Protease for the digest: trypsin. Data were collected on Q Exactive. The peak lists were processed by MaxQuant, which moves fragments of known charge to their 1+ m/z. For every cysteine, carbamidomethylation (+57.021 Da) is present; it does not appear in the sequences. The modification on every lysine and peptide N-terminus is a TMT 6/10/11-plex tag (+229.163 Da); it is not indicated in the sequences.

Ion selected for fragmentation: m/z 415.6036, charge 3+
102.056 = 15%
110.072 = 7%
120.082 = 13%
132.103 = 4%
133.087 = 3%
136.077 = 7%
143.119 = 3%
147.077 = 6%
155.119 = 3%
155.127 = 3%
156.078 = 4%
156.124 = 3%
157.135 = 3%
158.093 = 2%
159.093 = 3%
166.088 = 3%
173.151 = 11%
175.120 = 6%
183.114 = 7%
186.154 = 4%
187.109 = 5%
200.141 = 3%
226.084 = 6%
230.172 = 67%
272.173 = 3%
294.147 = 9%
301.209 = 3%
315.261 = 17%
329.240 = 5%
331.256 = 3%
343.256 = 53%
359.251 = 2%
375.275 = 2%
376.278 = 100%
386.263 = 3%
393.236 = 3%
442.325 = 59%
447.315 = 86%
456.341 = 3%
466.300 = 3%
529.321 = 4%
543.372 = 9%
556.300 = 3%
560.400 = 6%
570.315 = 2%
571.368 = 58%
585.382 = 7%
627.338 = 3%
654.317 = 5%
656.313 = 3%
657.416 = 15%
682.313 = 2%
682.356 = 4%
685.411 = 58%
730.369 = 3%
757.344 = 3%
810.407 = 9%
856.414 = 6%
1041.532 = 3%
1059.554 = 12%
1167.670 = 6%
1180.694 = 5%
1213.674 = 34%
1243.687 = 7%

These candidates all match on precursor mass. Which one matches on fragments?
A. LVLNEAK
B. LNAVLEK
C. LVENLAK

C, namely LVENLAK. Ion matches (b and y): 4 for A, 2 for B and 7 for C.

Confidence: 0.99
Matched peaks:
102.06 imm E
230.17 cleaved tag
315.26 a(1)
343.26 b(1)
359.25 y(1)-NH3
376.28 y(1)
442.33 b(2)
447.32 y(2)
543.37 a(3)
560.40 y(3)
571.37 b(3)
657.42 y(4)-NH3
685.41 b(4)